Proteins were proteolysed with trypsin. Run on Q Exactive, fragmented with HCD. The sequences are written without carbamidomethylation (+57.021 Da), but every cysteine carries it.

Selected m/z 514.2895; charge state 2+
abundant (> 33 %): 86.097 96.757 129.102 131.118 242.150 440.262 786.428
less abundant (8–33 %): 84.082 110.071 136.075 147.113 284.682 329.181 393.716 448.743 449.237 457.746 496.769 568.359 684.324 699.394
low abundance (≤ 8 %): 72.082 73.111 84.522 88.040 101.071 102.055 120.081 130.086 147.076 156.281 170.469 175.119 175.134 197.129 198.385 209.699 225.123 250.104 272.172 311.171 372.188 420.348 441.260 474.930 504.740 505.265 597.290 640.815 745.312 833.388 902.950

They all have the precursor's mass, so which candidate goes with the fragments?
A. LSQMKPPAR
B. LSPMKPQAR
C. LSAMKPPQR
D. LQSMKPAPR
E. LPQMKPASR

Answer: D, LQSMKPAPR.

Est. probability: 0.99
Marked peaks:
ion	m/z
imm(K-17)	84.082
imm(L/I)	86.097
imm(Q)	101.071
y1	175.119
b2-17	225.123
b2	242.150
y2	272.172
y5^2	284.682
b3-18	311.171
b3	329.181
y7^2	393.716
y4	440.262
y8-18^2	448.743
y8-17^2	449.237
y8^2	457.746
y5	568.359
y6	699.394
y7	786.428